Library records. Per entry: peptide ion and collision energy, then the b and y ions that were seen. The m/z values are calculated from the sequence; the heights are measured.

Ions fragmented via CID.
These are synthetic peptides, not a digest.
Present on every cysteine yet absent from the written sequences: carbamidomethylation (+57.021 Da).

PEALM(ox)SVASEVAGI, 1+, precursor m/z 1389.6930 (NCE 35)
mz 411.22 abund 0.02 "b4"
mz 558.26 abund 0.25 "b5"
mz 575.30 abund 0.01 "y6"
mz 645.29 abund 0.05 "b6"
mz 744.36 abund 0.19 "b7"
mz 745.41 abund 0.02 "y8"
mz 815.40 abund 0.34 "b8"
mz 832.44 abund 0.03 "y9"
mz 902.43 abund 0.09 "b9"
mz 979.48 abund 0.04 "y10"
mz 1031.47 abund 0.48 "b10"
mz 1092.56 abund 0.03 "y11"
mz 1130.54 abund 1.00 "b11"
mz 1163.60 abund 0.01 "y12"
mz 1201.58 abund 0.76 "b12"
mz 1258.60 abund 0.29 "b13"

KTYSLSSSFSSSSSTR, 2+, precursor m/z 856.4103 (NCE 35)
mz 363.20 abund 0.02 "y3"
mz 393.21 abund 0.02 "b3"
mz 450.23 abund 0.06 "y4"
mz 480.25 abund 0.02 "b4"
mz 516.73 abund 0.01 "y10++"
mz 537.26 abund 0.09 "y5"
mz 593.33 abund 0.14 "b5"
mz 616.79 abund 0.04 "y12++"
mz 624.29 abund 0.14 "y6"
mz 660.31 abund 0.01 "y13++"
mz 675.31 abund 0.02 "b13++"
mz 680.36 abund 0.12 "b6"
mz 711.33 abund 0.28 "y7"
mz 741.84 abund 0.03 "y14++"
mz 767.39 abund 0.09 "b7"
mz 769.35 abund 0.02 "b15++"
mz 792.36 abund 0.50 "y15++"
mz 945.43 abund 0.32 "y9"
mz 1001.49 abund 0.09 "b9"
mz 1032.46 abund 0.49 "y10"
mz 1088.53 abund 0.06 "b10"
mz 1119.49 abund 1.00 "y11"
mz 1175.56 abund 0.02 "b11"
mz 1232.58 abund 0.23 "y12"
mz 1262.59 abund 0.03 "b12"
mz 1319.61 abund 0.26 "y13"
mz 1349.62 abund 0.02 "b13"
mz 1482.67 abund 0.23 "y14"
mz 1537.70 abund 0.02 "b15"
mz 1583.72 abund 0.19 "y15"

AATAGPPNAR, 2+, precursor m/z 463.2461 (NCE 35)
mz 143.08 abund 0.01 "b2"
mz 244.13 abund 0.11 "b3"
mz 246.16 abund 0.01 "y2"
mz 277.66 abund 0.05 "y5++"
mz 306.17 abund 0.04 "y6++"
mz 315.17 abund 0.18 "b4"
mz 341.69 abund 0.03 "y7++"
mz 372.19 abund 0.47 "b5"
mz 392.21 abund 0.68 "y8++"
mz 427.73 abund 0.04 "y9++"
mz 457.25 abund 0.04 "y4"
mz 554.30 abund 1.00 "y5"
mz 611.33 abund 0.87 "y6"
mz 682.36 abund 0.18 "y7"
mz 751.37 abund 0.01 "b9"
mz 783.41 abund 0.05 "y8"

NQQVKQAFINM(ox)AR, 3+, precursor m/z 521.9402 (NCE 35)
mz 175.12 abund 0.02 "y1"
mz 243.11 abund 0.17 "b2"
mz 246.16 abund 0.11 "y2"
mz 254.12 abund 0.04 "y4++"
mz 310.66 abund 0.19 "y5++"
mz 363.70 abund 0.05 "b6++"
mz 371.17 abund 0.09 "b3"
mz 384.20 abund 0.22 "y6++"
mz 393.19 abund 0.09 "y3"
mz 399.22 abund 0.14 "b7++"
mz 419.72 abund 0.04 "y7++"
mz 470.24 abund 0.35 "b4"
mz 472.75 abund 0.25 "b8++"
mz 483.74 abund 0.08 "y8++"
mz 507.23 abund 1.00 "y4"
mz 529.29 abund 0.04 "b9++"
mz 547.79 abund 0.19 "y9++"
mz 586.31 abund 0.05 "b10++"
mz 597.33 abund 0.21 "y10++"
mz 598.33 abund 0.12 "b5"
mz 620.32 abund 0.91 "y5"
mz 659.83 abund 0.18 "b11++"
mz 661.36 abund 0.87 "y11++"
mz 695.35 abund 0.05 "b12++"
mz 725.39 abund 0.02 "y12++"
mz 726.39 abund 0.05 "b6"
mz 767.39 abund 0.36 "y6"
mz 797.43 abund 0.17 "b7"
mz 838.42 abund 0.06 "y7"
mz 944.49 abund 0.15 "b8"
mz 1057.58 abund 0.02 "b9"

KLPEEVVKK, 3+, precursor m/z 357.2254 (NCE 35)
mz 147.11 abund 0.04 "y1"
mz 187.64 abund 0.02 "y3++"
mz 237.18 abund 0.19 "y4++"
mz 242.19 abund 0.04 "b2"
mz 275.21 abund 0.04 "y2"
mz 301.70 abund 0.12 "y5++"
mz 339.24 abund 0.02 "b3"
mz 374.28 abund 0.16 "y3"
mz 398.23 abund 0.01 "b7++"
mz 414.74 abund 1.00 "y7++"
mz 462.28 abund 0.03 "b8++"
mz 468.28 abund 0.08 "b4"
mz 471.29 abund 0.25 "y8++"
mz 473.34 abund 0.09 "y4"
mz 597.32 abund 0.07 "b5"
mz 602.39 abund 0.03 "y5"

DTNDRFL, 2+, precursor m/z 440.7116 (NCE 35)
mz 132.10 abund 0.07 "y1"
mz 217.08 abund 0.38 "b2"
mz 275.65 abund 0.02 "y4++"
mz 279.17 abund 0.13 "y2"
mz 331.12 abund 0.03 "b3"
mz 332.67 abund 0.07 "y5++"
mz 375.16 abund 0.09 "b6++"
mz 383.20 abund 0.11 "y6++"
mz 435.27 abund 0.21 "y3"
mz 446.15 abund 0.01 "b4"
mz 550.30 abund 0.28 "y4"
mz 602.25 abund 0.16 "b5"
mz 664.34 abund 1.00 "y5"
mz 749.32 abund 0.33 "b6"

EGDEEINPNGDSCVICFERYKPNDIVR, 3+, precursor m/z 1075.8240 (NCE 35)
mz 387.27 abund 0.02 "y3"
mz 560.18 abund 0.01 "b5"
mz 580.83 abund 0.02 "y9++"
mz 645.35 abund 0.01 "y10++"
mz 673.27 abund 0.03 "b6"
mz 713.39 abund 0.05 "y6"
mz 718.89 abund 0.02 "y11++"
mz 787.31 abund 0.03 "b7"
mz 798.90 abund 0.08 "y12++"
mz 855.44 abund 0.05 "y13++"
mz 884.36 abund 0.01 "b8"
mz 904.98 abund 0.02 "y14++"
mz 984.99 abund 0.01 "y15++"
mz 1028.51 abund 0.28 "y16++"
mz 1114.53 abund 0.09 "y18++"
mz 1170.45 abund 0.02 "b11"
mz 1171.55 abund 0.08 "y19++"
mz 1220.08 abund 1.00 "y20++"
mz 1257.49 abund 0.01 "b12"
mz 1277.10 abund 0.61 "y21++"
mz 1333.64 abund 0.17 "y22++"
mz 1398.17 abund 0.04 "y23++"
mz 1420.10 abund 0.04 "b24++"

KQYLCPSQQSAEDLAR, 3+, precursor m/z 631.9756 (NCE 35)
mz 246.16 abund 0.04 "y2"
mz 257.16 abund 0.02 "b2"
mz 347.17 abund 0.02 "b5++"
mz 359.24 abund 0.05 "y3"
mz 381.19 abund 0.02 "y7++"
mz 395.70 abund 0.01 "b6++"
mz 420.22 abund 0.04 "b3"
mz 439.22 abund 0.07 "b7++"
mz 445.22 abund 0.06 "y8++"
mz 474.27 abund 0.15 "y4"
mz 503.24 abund 0.15 "b8++"
mz 509.25 abund 0.06 "y9++"
mz 533.31 abund 0.32 "b4"
mz 552.77 abund 0.02 "y10++"
mz 567.27 abund 0.43 "b9++"
mz 601.29 abund 1.00 "y11++"
mz 603.31 abund 0.38 "y5"
mz 610.79 abund 0.22 "b10++"
mz 646.31 abund 0.13 "b11++"
mz 674.35 abund 0.36 "y6"
mz 681.31 abund 0.43 "y12++"
mz 693.34 abund 0.65 "b5"
mz 710.83 abund 0.12 "b12++"
mz 737.85 abund 0.06 "y13++"
mz 761.38 abund 0.53 "y7"
mz 768.34 abund 0.06 "b13++"
mz 790.39 abund 0.01 "b6"
mz 819.38 abund 0.07 "y14++"
mz 824.89 abund 0.07 "b14++"
mz 860.40 abund 0.10 "b15++"
mz 877.42 abund 0.11 "b7"
mz 883.41 abund 0.02 "y15++"
mz 889.44 abund 0.25 "y8"
mz 1005.48 abund 0.10 "b8"
mz 1017.50 abund 0.04 "y9"
mz 1133.54 abund 0.02 "b9"
mz 1201.58 abund 0.01 "y11"

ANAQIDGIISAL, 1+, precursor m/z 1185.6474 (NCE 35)
mz 498.27 abund 0.04 "b5"
mz 573.36 abund 0.03 "y6"
mz 613.29 abund 0.11 "b6"
mz 670.32 abund 0.03 "b7"
mz 688.39 abund 0.08 "y7"
mz 783.40 abund 0.57 "b8"
mz 801.47 abund 0.04 "y8"
mz 896.48 abund 0.68 "b9"
mz 929.53 abund 0.03 "y9"
mz 983.52 abund 0.42 "b10"
mz 1000.57 abund 0.07 "y10"
mz 1054.55 abund 1.00 "b11"
mz 1114.61 abund 0.03 "y11"

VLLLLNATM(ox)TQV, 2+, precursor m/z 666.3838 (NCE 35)
mz 213.16 abund 0.05 "b2"
mz 246.14 abund 0.03 "y2"
mz 326.24 abund 0.24 "b3"
mz 347.19 abund 0.08 "y3"
mz 439.33 abund 0.34 "b4"
mz 494.23 abund 0.10 "y4"
mz 552.41 abund 1.00 "b5"
mz 595.28 abund 0.59 "y5"
mz 737.49 abund 0.43 "b7"
mz 780.36 abund 0.57 "y7"
mz 838.54 abund 0.11 "b8"
mz 893.44 abund 0.23 "y8"
mz 985.58 abund 0.30 "b9"
mz 1006.52 abund 0.18 "y9"
mz 1086.62 abund 0.13 "b10"
mz 1119.61 abund 0.02 "y10"
mz 1214.68 abund 0.06 "b11"

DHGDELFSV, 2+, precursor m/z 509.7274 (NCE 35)
mz 205.12 abund 0.49 "y2"
mz 334.14 abund 0.02 "b6++"
mz 352.19 abund 0.16 "y3"
mz 407.67 abund 0.10 "b7++"
mz 451.19 abund 0.84 "b8++"
mz 452.21 abund 0.24 "y8++"
mz 465.27 abund 0.03 "y4"
mz 554.18 abund 0.04 "b5"
mz 667.27 abund 0.26 "b6"
mz 814.34 abund 1.00 "b7"
mz 901.37 abund 0.42 "b8"
mz 903.42 abund 0.01 "y8"

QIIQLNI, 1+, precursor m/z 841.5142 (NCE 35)
mz 242.15 abund 0.13 "b2"
mz 246.14 abund 0.01 "y2"
mz 355.23 abund 0.26 "b3"
mz 359.23 abund 0.08 "y3"
mz 483.29 abund 0.40 "b4"
mz 487.29 abund 0.35 "y4"
mz 596.38 abund 1.00 "b5"
mz 600.37 abund 0.38 "y5"
mz 710.42 abund 0.93 "b6"
mz 713.46 abund 0.04 "y6"